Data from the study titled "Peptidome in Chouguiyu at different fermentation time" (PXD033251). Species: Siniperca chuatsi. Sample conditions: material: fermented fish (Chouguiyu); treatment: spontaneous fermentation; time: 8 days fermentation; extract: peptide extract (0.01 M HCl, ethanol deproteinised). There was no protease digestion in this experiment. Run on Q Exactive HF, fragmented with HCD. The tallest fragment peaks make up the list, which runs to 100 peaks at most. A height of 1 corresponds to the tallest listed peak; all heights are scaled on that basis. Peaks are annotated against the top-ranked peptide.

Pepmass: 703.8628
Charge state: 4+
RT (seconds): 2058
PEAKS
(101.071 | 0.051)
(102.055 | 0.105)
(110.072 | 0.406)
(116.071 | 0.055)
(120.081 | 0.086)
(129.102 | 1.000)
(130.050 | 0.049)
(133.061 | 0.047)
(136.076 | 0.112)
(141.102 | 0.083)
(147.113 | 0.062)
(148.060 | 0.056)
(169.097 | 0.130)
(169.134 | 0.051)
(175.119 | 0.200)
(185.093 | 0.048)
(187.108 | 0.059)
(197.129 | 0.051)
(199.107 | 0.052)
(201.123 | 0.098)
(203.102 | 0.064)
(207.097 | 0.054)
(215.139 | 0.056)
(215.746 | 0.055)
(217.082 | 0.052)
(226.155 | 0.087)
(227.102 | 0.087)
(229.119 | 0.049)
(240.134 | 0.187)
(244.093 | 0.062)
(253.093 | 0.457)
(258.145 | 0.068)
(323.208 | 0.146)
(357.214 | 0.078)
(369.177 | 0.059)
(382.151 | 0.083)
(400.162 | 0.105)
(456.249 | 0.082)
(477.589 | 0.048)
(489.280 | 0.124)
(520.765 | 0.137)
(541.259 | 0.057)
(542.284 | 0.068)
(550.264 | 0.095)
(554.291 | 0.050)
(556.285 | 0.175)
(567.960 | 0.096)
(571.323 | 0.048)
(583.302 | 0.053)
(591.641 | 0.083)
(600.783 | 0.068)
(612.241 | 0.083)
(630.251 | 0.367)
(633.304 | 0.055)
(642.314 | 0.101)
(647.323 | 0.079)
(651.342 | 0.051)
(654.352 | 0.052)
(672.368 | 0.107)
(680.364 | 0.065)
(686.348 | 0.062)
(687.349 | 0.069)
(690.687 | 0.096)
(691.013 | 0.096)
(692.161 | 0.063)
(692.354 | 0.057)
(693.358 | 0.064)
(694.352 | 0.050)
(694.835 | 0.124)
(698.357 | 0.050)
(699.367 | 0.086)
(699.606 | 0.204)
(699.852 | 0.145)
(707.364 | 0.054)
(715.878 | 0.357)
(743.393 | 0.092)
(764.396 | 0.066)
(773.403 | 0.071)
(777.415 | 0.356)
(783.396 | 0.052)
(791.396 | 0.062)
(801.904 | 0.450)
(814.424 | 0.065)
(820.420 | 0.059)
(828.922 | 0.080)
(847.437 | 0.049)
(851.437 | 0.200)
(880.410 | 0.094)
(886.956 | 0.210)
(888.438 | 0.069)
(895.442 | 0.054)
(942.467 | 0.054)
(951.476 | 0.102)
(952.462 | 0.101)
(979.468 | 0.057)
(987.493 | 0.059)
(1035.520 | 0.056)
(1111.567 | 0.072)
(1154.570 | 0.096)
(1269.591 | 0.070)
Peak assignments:
175.119,y1 +R
489.280,y4 +KAD
715.878,y11 2+
477.589,y11 3+
773.403,y12 2+ +D
801.904,y13 2+ +G
851.437,y14 2+ +V
567.960,y14 3+
886.956,y15 2+ +A
591.641,y15 3+
951.476,y16 2+ +E
1035.520,y18 2+ +PA
690.687,y18 3+
895.442,y23 3+
258.145,b2 +KE
357.214,b3 +V
743.393,b6 +KEE
456.249,b8 2+ +PA
520.765,b9 2+ +E
1111.567,b10 +A
556.285,b10 2+
942.467,y8-H2O
707.364,y11-NH3 2+
764.396,y12-H2O 2+
240.134,b2-H2O
699.367,precursor-H2O 4+
699.606,precursor-NH3 4+
369.177,int(PAEA)
102.055,imm(E)
699.852,precursor-NH3 4+ isotope
Candidate: KEVKEEPAEAVGDWRKNIEDKADR
Assignment confidence: 0.99
Mods: none; Molecular formula: C120H194N36O42; Protein: Troponin I (B9VJM2); Residues: 141-164